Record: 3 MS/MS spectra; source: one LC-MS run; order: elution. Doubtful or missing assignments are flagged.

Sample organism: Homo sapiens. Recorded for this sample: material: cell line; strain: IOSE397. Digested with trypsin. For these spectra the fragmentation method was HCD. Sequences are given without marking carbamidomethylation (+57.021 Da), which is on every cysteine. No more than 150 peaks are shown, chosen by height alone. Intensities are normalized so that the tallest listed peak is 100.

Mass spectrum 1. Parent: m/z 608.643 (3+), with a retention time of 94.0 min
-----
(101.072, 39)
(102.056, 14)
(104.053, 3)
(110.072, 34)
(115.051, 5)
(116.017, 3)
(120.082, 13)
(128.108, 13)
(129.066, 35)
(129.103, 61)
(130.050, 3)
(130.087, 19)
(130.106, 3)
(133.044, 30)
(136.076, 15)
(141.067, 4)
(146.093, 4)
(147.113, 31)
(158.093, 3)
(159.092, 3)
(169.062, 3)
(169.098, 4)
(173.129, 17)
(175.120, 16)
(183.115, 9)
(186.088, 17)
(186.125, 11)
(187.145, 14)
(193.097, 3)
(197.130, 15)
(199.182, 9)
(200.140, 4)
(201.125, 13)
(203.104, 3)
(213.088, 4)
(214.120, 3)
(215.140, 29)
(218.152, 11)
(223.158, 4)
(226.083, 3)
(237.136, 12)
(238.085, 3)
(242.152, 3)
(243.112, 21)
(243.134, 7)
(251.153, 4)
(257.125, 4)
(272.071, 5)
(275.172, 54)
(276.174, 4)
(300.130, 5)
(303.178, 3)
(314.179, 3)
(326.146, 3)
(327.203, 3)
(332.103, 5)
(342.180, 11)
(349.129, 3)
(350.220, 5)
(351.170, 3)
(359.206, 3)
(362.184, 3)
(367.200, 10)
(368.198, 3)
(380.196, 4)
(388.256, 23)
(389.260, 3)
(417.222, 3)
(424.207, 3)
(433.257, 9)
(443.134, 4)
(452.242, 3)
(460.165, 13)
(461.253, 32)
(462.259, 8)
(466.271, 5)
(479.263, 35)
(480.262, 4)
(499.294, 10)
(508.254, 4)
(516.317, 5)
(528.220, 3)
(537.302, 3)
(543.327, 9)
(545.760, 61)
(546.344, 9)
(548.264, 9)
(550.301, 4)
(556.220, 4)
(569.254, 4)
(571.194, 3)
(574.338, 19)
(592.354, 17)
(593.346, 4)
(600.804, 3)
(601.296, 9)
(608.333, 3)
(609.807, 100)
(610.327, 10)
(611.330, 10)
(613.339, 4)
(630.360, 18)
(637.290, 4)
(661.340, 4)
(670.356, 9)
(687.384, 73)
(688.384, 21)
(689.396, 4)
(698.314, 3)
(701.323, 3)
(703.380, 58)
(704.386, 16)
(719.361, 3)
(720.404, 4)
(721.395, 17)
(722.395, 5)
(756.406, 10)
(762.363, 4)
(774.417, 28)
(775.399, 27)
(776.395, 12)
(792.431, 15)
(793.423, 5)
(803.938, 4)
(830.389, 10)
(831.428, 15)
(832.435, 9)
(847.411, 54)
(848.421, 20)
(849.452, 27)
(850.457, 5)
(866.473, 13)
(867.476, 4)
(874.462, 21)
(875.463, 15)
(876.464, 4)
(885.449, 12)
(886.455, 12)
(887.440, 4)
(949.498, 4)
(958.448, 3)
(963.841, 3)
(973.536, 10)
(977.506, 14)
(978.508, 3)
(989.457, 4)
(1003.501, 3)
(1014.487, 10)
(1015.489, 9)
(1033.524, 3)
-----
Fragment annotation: 147.11 y1 +K | 218.15 y2 +A | 275.17 y3 +G | 388.26 y4 +I | 516.32 y5 +Q | 630.36 y6 +N | 687.38 y7 +G | 847.41 y8 +C | 424.21 y8²⁺ | 243.13 b2 +EI | 479.26 b4 +VH | 592.35 b5 +L | 721.40 b6 +Q[Deamidated] | 792.43 b7 +A | 849.45 b8 +G | 977.51 b9 +Q | 129.10 y1-H2O | 130.09 y1-NH3 | 200.14 y2-H2O | 201.13 y2-NH3 | 499.29 y5-NH3 | 613.34 y6-NH3 | 670.36 y7-NH3 | 830.39 y8-NH3 | 958.45 y9-NH3 | 461.25 b4-H2O | 574.34 b5-H2O | 703.38 b6-H2O | 774.42 b7-H2O | 775.40 b7-NH3 | 831.43 b8-H2O | 102.06 a1 | 215.14 a2 | 129.07 internal AG | 158.09 internal GQ-CO | 186.09 internal GQ | 223.16 internal HL-CO | 237.14 internal VH | 242.15 internal QI | 243.11 internal NQ | 251.15 internal HL | 257.13 internal AGQ | 300.13 internal GNQ | 332.10 internal CGN | 350.22 internal IVH | 380.20 internal HLQ[Deamidated] | 460.17 internal QCGN | 101.07 imm. Q | 110.07 imm. H | 133.04 imm. C(cam) | 130.11 y1-H2O 13C | 276.17 y3 13C | 389.26 y4 13C | 462.26 b4-H2O 13C | 480.26 b4 13C | 688.38 y7 13C | 704.39 b6-H2O 13C | 722.40 b6 13C | 776.40 b7-NH3 13C | 832.44 b8-H2O 13C | 848.42 y8 13C | 850.46 b8 13C | 978.51 b9 13C
Likeliest peptide: EIVHLQ[Deamidated]AGQCGNQIGAK
Est. probability: 0.50
Also possible: EIVHIQ[Deamidated]AGQCGNQIGAK, probability 0.50
Leucine and isoleucine cannot be told apart here.

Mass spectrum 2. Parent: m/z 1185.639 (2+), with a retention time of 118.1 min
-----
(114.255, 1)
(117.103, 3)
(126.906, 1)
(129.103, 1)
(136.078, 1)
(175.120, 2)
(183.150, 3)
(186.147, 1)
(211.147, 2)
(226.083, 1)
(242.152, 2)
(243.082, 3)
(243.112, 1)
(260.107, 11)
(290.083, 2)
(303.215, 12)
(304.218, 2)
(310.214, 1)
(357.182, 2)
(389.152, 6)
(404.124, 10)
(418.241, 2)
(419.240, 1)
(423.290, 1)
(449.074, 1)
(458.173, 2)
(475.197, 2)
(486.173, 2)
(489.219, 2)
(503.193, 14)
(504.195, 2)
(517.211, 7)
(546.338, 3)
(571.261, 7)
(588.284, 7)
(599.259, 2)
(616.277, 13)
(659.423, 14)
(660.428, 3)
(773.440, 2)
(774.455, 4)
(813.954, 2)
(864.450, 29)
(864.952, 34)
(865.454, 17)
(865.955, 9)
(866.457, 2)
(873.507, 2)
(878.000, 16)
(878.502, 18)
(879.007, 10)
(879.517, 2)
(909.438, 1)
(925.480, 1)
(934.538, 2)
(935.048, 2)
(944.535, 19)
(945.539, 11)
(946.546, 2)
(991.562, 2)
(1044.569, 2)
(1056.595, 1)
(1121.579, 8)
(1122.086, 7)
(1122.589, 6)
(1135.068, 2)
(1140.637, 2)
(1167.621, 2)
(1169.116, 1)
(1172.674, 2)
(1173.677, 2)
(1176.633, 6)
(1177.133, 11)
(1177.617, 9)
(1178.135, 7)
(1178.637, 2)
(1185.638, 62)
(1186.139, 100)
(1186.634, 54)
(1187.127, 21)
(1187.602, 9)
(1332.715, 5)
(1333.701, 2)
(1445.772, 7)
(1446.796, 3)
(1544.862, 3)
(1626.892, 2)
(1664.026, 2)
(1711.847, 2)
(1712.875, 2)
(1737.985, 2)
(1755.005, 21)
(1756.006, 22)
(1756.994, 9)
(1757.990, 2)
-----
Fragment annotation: 303.22 y2 +RK | 418.24 y3 +D | 546.34 y4 +K | 659.42 y5 +I | 774.46 y6 +D | 873.51 y7 +V | 1172.67 y10 +GNK | 1332.72 y11 +C | 1445.77 y12 +L | 1544.86 y13 +V | 1755.01 y15 +PI | 878.00 y15²⁺ | 934.54 y16²⁺ +I | 991.56 y17²⁺ +N | 260.11 b2 +VC | 389.15 b3 +E | 503.19 b4 +N | 616.28 b5 +I | 925.48 b8 +PIV | 1711.85 b15 | 129.10 y1-H2O | 1737.99 y15-NH3 | 486.17 b4-NH3 | 599.26 b5-NH3 | 475.20 a4 | 588.28 a5 | 1176.63 precursor-H2O²⁺ | 1177.13 precursor-NH3²⁺ | 1185.64 precursor²⁺ | 290.08 internal CE | 310.21 internal PIV | 404.12 internal CEN | 517.21 internal CENI | 304.22 y2 13C | 504.20 b4 13C | 660.43 y5 13C | 878.50 y15²⁺ 13C | 879.01 y15²⁺ 13C2 | 879.52 y15²⁺ 13C3 | 1173.68 y10 13C | 1186.14 precursor²⁺ 13C | 1186.63 precursor²⁺ 13C2 | 1187.13 precursor²⁺ 13C3 | 1756.01 y15 13C
Likeliest peptide: VCENIPIVLCGNKVDIKDRK
Est. probability: 0.99
Also possible: none
PTMs: only the fixed ones

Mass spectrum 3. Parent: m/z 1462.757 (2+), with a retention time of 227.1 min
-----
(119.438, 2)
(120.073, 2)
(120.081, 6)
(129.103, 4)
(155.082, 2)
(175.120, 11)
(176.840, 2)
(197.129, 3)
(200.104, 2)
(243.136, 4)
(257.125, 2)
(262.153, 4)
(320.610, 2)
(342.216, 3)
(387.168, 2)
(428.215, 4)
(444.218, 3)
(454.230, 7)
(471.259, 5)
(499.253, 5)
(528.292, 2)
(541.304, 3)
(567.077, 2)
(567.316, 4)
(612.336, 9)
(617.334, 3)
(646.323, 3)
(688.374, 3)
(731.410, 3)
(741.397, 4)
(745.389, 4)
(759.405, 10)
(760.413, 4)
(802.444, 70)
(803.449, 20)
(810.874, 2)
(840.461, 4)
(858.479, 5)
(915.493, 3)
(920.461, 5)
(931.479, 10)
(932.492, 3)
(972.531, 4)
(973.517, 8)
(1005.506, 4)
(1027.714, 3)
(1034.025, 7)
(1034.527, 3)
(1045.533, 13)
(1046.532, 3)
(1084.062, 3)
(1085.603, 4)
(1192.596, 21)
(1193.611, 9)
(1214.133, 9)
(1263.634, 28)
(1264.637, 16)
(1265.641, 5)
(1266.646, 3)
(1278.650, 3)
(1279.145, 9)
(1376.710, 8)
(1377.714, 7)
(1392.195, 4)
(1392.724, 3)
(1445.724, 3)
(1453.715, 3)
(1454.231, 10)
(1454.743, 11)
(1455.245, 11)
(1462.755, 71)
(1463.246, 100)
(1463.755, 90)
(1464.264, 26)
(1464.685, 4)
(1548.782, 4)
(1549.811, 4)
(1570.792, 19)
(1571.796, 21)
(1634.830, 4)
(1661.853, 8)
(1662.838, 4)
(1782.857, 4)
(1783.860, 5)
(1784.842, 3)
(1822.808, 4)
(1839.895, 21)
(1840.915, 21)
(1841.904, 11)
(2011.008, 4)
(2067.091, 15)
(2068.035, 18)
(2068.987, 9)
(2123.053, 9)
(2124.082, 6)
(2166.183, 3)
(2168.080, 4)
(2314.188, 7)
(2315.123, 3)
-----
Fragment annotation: 175.12 y1 +R | 262.15 y2 +S | 802.44 y8 | 931.48 y9 +E | 1045.53 y10 +N | 1192.60 y11 +F | 1263.63 y12 +A | 1376.71 y13 +I | 1570.79 y15 +GH | 1782.86 y17 +PD | 1839.90 y18 +G | 920.46 y18²⁺ | 1005.51 y20²⁺ +GI | 1034.03 y21²⁺ +G | 200.10 b3 +AAG | 257.13 b4 +G | 499.25 b6 +IE | 612.34 b7 +L | 759.41 b8 +F | 858.48 b9 +V | 915.49 b10 +G | 972.53 b11 +G | 1085.60 b12 +I | 1548.78 b17 | 1661.85 b18 +I | 2123.05 b22 | 688.37 y7-NH3 | 741.40 b8-H2O | 840.46 b9-H2O | 471.26 a6 | 731.41 a8 | 1453.72 precursor-H2O²⁺ | 1454.23 precursor-NH3²⁺ | 1462.76 precursor²⁺ | 155.08 internal GP | 243.14 internal IE | 120.08 imm. F | 760.41 b8 13C | 803.45 y8 13C | 1034.53 y21²⁺ 13C | 1046.53 y10 13C | 1264.64 y12 13C | 1265.64 y12 13C2 | 1266.65 y12 13C3 | 1377.71 y13 13C | 1454.74 precursor-NH3²⁺ 13C | 1455.25 precursor-NH3²⁺ 13C2 | 1463.25 precursor²⁺ 13C | 1463.76 precursor²⁺ 13C2 | 1464.26 precursor²⁺ 13C3 | 1571.80 y15 13C | 1783.86 y17 13C
Likeliest peptide: AAGGIELFVGGIGPDGHIAFNEPGSSLVSR
Est. probability: 0.99
Also possible: none
PTMs: none